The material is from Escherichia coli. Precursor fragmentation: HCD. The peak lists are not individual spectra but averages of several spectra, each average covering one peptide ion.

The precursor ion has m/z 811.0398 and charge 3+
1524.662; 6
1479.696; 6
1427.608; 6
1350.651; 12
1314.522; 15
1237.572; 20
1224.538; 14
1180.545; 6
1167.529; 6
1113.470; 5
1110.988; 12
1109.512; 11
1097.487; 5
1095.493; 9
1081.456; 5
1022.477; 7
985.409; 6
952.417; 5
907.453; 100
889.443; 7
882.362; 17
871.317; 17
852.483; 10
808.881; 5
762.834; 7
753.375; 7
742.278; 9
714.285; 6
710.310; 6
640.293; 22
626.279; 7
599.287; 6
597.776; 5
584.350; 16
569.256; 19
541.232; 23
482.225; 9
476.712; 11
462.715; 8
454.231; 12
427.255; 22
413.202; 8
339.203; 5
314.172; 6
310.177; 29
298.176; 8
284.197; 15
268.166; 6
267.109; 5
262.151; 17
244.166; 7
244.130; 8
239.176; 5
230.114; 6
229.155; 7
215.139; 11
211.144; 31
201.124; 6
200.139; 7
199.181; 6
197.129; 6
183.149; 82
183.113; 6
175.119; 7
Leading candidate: PLSDSEWHELGASDPGLASGDYK, 0.99
Mods: none; Chemical formula: C106H155N27O39; Calculated mass: 2430.0975 Da; Intensity explained: 64%
Assigned peaks:
internal LS-H2O	183.113
a2	183.149
internal LS	201.124
b2	211.144
internal HE	267.109
internal PGL	268.166
b3	298.176
y2	310.177
internal PGLA	339.203
b4	413.202
y9++	454.231
b8++	476.712
y4	482.225
b9++	541.232
y5	569.256
b10++	597.776
b11++	626.279
y6	640.293
y7	753.375
b14++	762.834
y16++	808.881
y9-H2O	889.443
y9	907.453
b8	952.417
y10	1022.477
b9	1081.456
y11	1109.512
y21++	1110.988
y22++	1167.529
y12	1180.545
y13	1237.572
y14	1350.651
y15	1479.696
b14	1524.662